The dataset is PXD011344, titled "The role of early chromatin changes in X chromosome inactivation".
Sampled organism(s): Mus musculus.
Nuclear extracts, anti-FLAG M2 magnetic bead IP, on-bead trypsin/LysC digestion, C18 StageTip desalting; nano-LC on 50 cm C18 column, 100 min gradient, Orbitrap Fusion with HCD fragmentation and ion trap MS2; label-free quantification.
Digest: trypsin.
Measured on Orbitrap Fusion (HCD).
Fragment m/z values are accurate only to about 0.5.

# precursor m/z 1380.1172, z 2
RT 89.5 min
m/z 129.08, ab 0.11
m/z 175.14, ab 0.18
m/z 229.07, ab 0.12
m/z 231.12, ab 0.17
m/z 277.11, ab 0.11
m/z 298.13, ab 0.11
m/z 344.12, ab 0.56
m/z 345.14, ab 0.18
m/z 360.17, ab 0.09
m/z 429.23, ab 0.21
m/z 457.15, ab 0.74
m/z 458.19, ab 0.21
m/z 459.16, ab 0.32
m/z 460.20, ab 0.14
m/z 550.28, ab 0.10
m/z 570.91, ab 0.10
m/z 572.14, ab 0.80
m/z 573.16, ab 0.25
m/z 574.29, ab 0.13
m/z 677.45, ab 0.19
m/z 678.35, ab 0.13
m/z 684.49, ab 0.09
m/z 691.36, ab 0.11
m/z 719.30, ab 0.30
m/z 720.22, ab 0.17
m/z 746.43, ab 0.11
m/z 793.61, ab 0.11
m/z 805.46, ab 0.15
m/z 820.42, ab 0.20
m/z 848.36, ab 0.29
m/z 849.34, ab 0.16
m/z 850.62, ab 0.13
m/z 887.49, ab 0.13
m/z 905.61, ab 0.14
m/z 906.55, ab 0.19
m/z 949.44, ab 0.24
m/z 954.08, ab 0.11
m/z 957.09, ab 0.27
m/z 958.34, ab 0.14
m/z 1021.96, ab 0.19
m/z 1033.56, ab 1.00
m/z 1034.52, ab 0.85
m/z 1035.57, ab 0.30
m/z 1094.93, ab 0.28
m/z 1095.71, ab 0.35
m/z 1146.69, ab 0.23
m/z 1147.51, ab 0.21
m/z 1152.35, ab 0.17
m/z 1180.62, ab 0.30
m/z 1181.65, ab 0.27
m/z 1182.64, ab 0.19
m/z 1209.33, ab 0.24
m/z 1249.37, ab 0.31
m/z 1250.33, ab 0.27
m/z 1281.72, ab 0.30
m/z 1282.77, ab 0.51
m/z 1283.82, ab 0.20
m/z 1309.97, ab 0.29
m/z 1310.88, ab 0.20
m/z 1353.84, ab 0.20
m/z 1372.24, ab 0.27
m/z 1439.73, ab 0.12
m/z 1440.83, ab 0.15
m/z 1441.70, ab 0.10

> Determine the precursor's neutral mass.
2758.220 Da, from (m/z − 1.00728) × 2.

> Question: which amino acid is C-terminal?
Lysine (K).

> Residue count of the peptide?
Residues: 26.

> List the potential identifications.
1. [Acetyl]-ADDLDFETGDAGASATFPMQCSALRK (0.99)

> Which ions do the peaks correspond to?
y1-H2O	129.08
b2	229.07
b3	344.12
a4	429.23
b4	457.15
b4 isotope	458.19
b5	572.14
b5 isotope	573.16
y6	677.45
a6	691.36
b6	719.30
b6 isotope	720.22
y7	805.46
b7	848.36
b7 isotope	849.34
b8	949.44
y9	1033.56
y10	1180.62
y10 isotope	1181.65
b12	1249.37
b12 isotope	1250.33
y11	1281.72
y13	1439.73

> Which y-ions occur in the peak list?
y6, y7, y9, y10, y11 and y13.

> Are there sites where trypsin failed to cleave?
Uncut after R25; total 1.

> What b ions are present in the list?
b2, b3, b4, b5, b6, b7, b8 and b12.

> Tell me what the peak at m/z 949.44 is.
The peak at m/z 949.44 is the ion b8, which here means the first 8 residues (ADDLDFET), charge 1+.